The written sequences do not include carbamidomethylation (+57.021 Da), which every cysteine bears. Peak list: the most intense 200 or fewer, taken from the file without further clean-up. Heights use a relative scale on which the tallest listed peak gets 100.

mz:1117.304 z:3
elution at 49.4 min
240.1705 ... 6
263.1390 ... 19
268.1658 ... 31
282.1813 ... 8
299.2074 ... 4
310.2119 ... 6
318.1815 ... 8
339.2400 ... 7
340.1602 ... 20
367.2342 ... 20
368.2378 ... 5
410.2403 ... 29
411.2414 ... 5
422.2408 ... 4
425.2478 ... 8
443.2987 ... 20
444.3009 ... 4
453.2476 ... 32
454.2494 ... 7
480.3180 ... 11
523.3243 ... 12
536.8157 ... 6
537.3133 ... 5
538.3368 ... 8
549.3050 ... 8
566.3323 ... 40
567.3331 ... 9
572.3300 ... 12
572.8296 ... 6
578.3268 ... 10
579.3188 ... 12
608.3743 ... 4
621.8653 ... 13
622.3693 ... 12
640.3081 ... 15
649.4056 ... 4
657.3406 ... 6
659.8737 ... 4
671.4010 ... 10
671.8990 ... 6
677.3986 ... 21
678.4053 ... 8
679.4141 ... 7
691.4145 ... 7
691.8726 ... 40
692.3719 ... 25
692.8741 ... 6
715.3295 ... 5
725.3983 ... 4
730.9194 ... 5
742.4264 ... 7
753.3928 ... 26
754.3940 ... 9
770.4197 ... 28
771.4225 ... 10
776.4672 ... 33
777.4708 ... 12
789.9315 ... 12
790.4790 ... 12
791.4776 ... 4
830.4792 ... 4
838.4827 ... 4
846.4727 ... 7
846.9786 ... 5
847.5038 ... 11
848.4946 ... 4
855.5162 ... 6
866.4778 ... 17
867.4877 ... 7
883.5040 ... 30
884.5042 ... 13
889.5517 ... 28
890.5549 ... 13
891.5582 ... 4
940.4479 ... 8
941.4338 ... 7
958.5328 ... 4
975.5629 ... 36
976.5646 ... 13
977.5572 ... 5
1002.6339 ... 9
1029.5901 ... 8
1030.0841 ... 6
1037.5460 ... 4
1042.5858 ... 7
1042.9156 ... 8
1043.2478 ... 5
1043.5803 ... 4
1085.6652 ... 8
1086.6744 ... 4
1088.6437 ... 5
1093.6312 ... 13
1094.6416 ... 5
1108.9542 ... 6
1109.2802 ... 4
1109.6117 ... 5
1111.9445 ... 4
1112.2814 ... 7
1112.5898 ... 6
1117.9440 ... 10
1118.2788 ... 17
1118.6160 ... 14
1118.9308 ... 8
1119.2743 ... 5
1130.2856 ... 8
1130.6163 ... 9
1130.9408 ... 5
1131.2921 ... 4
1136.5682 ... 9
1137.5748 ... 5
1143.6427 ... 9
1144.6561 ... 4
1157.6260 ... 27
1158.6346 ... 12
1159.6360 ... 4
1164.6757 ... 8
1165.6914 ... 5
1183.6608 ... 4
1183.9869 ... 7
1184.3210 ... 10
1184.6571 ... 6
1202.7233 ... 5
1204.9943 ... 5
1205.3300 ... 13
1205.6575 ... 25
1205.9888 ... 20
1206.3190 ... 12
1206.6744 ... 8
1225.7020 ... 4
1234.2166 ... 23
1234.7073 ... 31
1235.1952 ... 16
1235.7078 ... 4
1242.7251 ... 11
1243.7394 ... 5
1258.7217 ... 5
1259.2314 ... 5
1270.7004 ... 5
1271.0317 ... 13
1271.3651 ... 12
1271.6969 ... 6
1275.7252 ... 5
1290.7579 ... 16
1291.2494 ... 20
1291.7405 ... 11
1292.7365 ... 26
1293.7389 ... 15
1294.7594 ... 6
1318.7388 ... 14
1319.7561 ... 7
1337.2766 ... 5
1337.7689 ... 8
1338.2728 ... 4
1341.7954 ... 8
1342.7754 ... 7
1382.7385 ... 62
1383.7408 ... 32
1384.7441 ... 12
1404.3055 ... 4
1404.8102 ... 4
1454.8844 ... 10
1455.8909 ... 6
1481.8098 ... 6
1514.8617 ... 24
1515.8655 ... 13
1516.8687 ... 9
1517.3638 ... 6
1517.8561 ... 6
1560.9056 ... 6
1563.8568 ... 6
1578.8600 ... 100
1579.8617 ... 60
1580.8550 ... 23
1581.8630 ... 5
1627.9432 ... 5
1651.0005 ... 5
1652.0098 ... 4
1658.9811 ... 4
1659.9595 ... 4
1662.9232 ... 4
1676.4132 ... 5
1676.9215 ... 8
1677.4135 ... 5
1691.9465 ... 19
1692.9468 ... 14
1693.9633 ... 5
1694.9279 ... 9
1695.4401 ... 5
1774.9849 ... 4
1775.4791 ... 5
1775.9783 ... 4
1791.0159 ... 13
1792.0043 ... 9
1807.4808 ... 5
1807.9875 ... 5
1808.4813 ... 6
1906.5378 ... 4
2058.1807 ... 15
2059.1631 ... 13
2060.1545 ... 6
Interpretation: GFLPQNILPLAQPAVVLPVPQPEIM[+15.9949]EVPKAK
Match confidence: 99%
Modifications: oxidation on M25
Calculated mass: 3348.8883 Da
Intensity explained: 55%
Organism: Homo sapiens
Ions assigned: 443.2987 (y4) | 671.4010 (y6) | 1157.6260 (y10) | 579.3188 (y10^2+) | 1382.7385 (y12) | 691.8726 (y12^2+) | 1481.8098 (y13) | 1578.8600 (y14) | 789.9315 (y14^2+) | 1691.9465 (y15) | 846.4727 (y15^2+) | 1791.0159 (y16) | 2058.1807 (y19) | 1029.5901 (y19^2+) | 1234.2166 (y23^2+) | 1290.7579 (y24^2+) | 1404.3055 (y26^2+) | 318.1815 (b3) | 657.3406 (b6) | 770.4197 (b7) | 883.5040 (b8) | 1093.6312 (b10) | 1164.6757 (b11) | 1292.7365 (b12) | 1658.9811 (b16) | 1318.7388 (y12-CH4SO) | 659.8737 (y12-CH4SO^2+) | 1514.8617 (y14-CH4SO) | 1627.9432 (y15-CH4SO) | 1225.7020 (y23-NH3^2+) | 640.3081 (b6-NH3) | 753.3928 (b7-NH3) | 866.4778 (b8-NH3) | 1275.7252 (b12-NH3) | 742.4264 (a7) | 855.5162 (a8) | 268.1658 (internal PAV) | 282.1813 (internal PLA) | 310.2119 (internal VLP) | 340.1602 (internal PQN) | 367.2342 (internal PAVV) | 410.2403 (internal PLAQ) | 422.2408 (internal PVPQ) | 453.2476 (internal LPQN) | 480.3180 (internal PAVVL) | 566.3323 (internal PQNIL) | 578.3268 (internal PLAQPA) | 368.2378 (internal PAVV M+1) | 411.2414 (internal PLAQ M+1) | 444.3009 (y4 M+1) | 454.2494 (internal LPQN M+1) | 567.3331 (internal PQNIL M+1) | 692.3719 (y12^2+ M+1) | 692.8741 (y12^2+ M+2) | 754.3940 (b7-NH3 M+1) | 771.4225 (b7 M+1) | 846.9786 (y15^2+ M+1) | 867.4877 (b8-NH3 M+1) | 884.5042 (b8 M+1) | 1030.0841 (y19^2+ M+1) | 1094.6416 (b10 M+1) | 1158.6346 (y10 M+1) | 1159.6360 (y10 M+2) | 1291.2494 (y24^2+ M+1) | 1291.7405 (y24^2+ M+2) | 1293.7389 (b12 M+1) | 1383.7408 (y12 M+1) | 1384.7441 (y12 M+2) | 1404.8102 (y26^2+ M+1) | 1515.8655 (y14-CH4SO M+1) | 1516.8687 (y14-CH4SO M+2) | 1579.8617 (y14 M+1) | 1580.8550 (y14 M+2) | 1581.8630 (y14 M+3) | 1692.9468 (y15 M+1) | 1693.9633 (y15 M+2) | 1792.0043 (y16 M+1)

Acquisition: In terms of species, the sample is from Homo sapiens. Recorded for this sample: material: breast milk. Fragmentation | HCD.